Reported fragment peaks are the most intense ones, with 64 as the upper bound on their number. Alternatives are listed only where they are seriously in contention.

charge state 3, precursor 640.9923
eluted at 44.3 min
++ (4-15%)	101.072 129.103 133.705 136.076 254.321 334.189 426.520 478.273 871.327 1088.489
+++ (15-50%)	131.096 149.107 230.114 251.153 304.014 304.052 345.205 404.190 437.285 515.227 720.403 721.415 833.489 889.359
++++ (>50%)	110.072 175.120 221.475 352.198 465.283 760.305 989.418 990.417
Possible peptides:
1) ITHIPTGIVTQC[+125.0477]QNDR: 0.99
Mods: N-ethylmaleimide on C12
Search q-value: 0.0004
Source protein: Peptide chain release factor 2 (prfB, P66024)
Protein's organism: Escherichia coli
Neutral mass: 1919.955 Da
Residues the ladder does not order: I1-H3, P5-G7, T10-Q11, C12-Q13, N14-D15
Identified fragments: 101.072 imm Q | 110.072 imm H | 175.120 y1 | 230.114 internal-TQ | 251.153 internal-HI | 334.189 b3-H2O | 352.198 b3 | 404.190 y3 | 437.285 a4 | 465.283 b4 | 515.227 y4-NH3 | 720.403 b7 | 760.305 y5 | 833.489 b8 | 989.418 y7 | 1088.489 y8

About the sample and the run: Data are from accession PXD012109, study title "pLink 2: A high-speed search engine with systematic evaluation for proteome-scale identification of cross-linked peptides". The sample analysed here came from Escherichia coli. Benchmarking study for the cross-linked peptide search engine pLink 2 using 15N metabolically labeled datasets. This run belongs to the E. coli disulfide (SS) dataset: periplasmic proteins from unlabeled and 15N-labeled E. coli cells mixed 1:1, used to evaluate identification precision of native disulfide cross-links. Conditions of this sample: material: periplasmic proteins; medium: M9 medium; mixed: unlabeled and 15N-labeled cells; fraction: 7. Enzymatic digestion was performed using trypsin. MS instrument: Q Exactive | fragmentation: HCD.